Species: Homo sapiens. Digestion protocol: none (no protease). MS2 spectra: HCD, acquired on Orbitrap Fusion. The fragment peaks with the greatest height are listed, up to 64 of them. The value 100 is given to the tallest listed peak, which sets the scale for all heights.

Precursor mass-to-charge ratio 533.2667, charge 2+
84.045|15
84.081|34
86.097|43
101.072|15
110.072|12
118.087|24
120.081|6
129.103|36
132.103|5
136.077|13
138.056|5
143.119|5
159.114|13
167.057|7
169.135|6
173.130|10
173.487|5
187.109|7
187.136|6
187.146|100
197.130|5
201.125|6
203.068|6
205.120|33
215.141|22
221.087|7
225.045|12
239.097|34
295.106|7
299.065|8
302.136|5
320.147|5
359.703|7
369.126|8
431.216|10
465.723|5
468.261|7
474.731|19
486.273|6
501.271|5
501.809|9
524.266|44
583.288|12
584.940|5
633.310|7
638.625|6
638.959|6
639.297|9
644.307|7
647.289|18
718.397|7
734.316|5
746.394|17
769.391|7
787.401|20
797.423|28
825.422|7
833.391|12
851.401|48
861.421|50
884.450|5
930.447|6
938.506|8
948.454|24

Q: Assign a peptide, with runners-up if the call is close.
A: TLDRM[Oxidation]LDSV
ID confidence: 99%

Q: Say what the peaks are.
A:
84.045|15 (?)
84.081|34 (?)
86.097|43 (imm L/I)
101.072|15 (?)
110.072|12 (?)
118.087|24 (y1)
120.081|6 (?)
129.103|36 (?)
132.103|5 (?)
136.077|13 (?)
138.056|5 (?)
143.119|5 (?)
159.114|13 (?)
167.057|7 (?)
169.135|6 (?)
173.130|10 (?)
173.487|5 (?)
187.109|7 (y2-H2O)
187.136|6 (?)
187.146|100 (a2)
197.130|5 (b2-H2O)
201.125|6 (?)
203.068|6 (int(DS))
205.120|33 (y2)
215.141|22 (b2)
221.087|7 (?)
225.045|12 (?)
239.097|34 (?)
295.106|7 (?)
299.065|8 (?)
302.136|5 (y3-H2O)
320.147|5 (y3)
359.703|7 (?)
369.126|8 (?)
431.216|10 (b7++)
465.723|5 (b8-H2O++)
468.261|7 (b4-H2O)
474.731|19 (b8++)
486.273|6 (b4)
501.271|5 (precursor-CH4SO++)
501.809|9 (?)
524.266|44 (precursor-H2O++)
583.288|12 (?)
584.940|5 (?)
633.310|7 (b5)
638.625|6 (?)
638.959|6 (?)
639.297|9 (?)
644.307|7 (?)
647.289|18 (?)
718.397|7 (a6)
734.316|5 (?)
746.394|17 (b6)
769.391|7 (?)
787.401|20 (y7-CH4SO)
797.423|28 (b7-CH4SO)
825.422|7 (?)
833.391|12 (y7-H2O)
851.401|48 (y7)
861.421|50 (b7)
884.450|5 (b8-CH4SO)
930.447|6 (b8-H2O)
938.506|8 (?)
948.454|24 (b8)

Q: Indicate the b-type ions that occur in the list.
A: b2, b4, b5, b6, b7 and b8.